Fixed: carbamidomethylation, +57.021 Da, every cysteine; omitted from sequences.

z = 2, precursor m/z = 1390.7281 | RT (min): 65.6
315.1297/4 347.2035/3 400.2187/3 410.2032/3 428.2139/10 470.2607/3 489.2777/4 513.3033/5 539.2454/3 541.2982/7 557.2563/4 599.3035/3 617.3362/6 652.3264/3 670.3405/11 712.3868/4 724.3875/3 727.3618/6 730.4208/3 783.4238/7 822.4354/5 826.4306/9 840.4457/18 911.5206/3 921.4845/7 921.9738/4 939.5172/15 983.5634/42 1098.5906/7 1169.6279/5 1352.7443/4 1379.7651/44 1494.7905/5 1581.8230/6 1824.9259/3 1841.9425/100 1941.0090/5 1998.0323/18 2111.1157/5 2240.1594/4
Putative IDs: {"AGADLIELGVPYSDPLADGPVIQAAATR": "high, 99%"}
Modifications: none; Chemical formula: C123H198N32O41; Monoisotopic mass: 2779.4392 Da; Precursor mass error: +0.9 ppm; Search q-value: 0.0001; From protein: Tryptophan synthase alpha chain (trpA, P77960); Protein's organism: Synechocystis sp.; Measured neutral mass: 2779.442 Da; Residues the ladder does not order: A1-D4, P11-Y12, P15-L16, G19-V21, A26-R28
Ions assigned: y18 = 1841.9425, y14 = 1379.7651, y10 = 983.5634, b9 = 840.4457, y20 = 1998.0323, b10 = 939.5172, b7 = 670.3405, b5 = 428.2139, b6 = 541.2982, b8 = 783.4238, y11 = 1098.5906, y6 = 617.3362, y16 = 1581.8230, b9-H2O = 822.4354, y19 = 1941.0090, y12 = 1169.6279, y21 = 2111.1157, a6 = 513.3033, y15 = 1494.7905, b4 = 315.1297, y22 = 2240.1594, y5 = 489.2777, y7 = 730.4208, a5 = 400.2187, b5-H2O = 410.2032, y18-NH3 = 1824.9259, b7-H2O = 652.3264, a10 = 911.5206, y3 = 347.2035

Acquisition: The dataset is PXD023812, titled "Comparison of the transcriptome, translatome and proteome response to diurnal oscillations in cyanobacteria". Sample source (organism): Synechocystis sp. PCC 6803 substr. GT-I. Experimental condition: strain: PCC 6803 substrain GT-I; material: cells; medium: BG-11; setting: turbidostat photobioreactor, artificial day-night light regime, 7% CO2. Digestion: trypsin. Fragment spectra were generated by HCD and measured on Q Exactive HF.